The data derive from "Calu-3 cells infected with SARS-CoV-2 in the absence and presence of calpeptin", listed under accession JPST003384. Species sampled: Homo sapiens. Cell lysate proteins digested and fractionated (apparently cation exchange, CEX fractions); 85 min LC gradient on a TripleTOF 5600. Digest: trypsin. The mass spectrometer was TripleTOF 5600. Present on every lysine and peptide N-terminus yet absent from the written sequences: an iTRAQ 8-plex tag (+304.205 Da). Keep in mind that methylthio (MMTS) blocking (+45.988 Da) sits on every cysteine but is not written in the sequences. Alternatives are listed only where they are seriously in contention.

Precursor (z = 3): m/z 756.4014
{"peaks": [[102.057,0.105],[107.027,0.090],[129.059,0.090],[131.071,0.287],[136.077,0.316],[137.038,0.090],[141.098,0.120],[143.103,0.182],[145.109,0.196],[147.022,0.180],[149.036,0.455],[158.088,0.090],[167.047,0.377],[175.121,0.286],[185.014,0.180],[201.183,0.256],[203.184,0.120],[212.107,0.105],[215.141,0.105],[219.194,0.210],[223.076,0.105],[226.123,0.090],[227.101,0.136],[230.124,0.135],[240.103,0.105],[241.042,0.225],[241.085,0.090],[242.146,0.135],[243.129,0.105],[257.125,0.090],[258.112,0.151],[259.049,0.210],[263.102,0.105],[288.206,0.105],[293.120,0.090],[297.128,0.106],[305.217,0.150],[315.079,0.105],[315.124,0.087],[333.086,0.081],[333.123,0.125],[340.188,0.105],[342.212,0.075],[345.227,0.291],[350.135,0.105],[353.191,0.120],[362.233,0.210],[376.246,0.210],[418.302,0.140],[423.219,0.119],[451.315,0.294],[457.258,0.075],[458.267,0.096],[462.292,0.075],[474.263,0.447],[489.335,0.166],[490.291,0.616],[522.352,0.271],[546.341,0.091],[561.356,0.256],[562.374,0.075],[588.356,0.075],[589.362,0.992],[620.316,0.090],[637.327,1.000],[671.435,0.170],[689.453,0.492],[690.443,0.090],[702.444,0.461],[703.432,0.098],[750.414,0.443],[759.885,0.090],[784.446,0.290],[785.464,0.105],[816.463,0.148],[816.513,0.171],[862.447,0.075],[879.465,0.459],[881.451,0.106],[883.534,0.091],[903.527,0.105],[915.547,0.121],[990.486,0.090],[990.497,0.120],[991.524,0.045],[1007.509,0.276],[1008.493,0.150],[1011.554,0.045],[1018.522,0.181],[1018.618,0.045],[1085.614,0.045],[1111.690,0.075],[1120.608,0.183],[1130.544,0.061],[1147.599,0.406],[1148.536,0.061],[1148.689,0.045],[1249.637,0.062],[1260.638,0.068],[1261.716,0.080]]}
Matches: {"GQVLNSDELQELYEGLR": "very high"}
Chemical formula: C91[13C]7H159N26[15N]O34
Share of listed intensity explained: 41%
Bond coverage: 15 of 16
Protein: Pyridoxal kinase (PDXK, O00764)
Neutral mass: 2266.182 Da
Annotated peaks: y5 at 637.327, b3 at 589.362, b2 at 490.291, b4 at 702.444, y7 at 879.465, y4 at 474.263, y6 at 750.414, b8 at 1147.599, imm Y at 136.077, y3 at 345.227, y1 at 175.121, y8 at 1007.509, a3 at 561.356, b1 at 362.233, y9 at 1120.608, b6 at 903.527, y2 at 288.206, int YEG at 350.135, y5-NH3 at 620.316, y8-NH3 at 990.486, a2 at 462.292, y7-NH3 at 862.447, y10 at 1249.637, b8-NH3 at 1130.544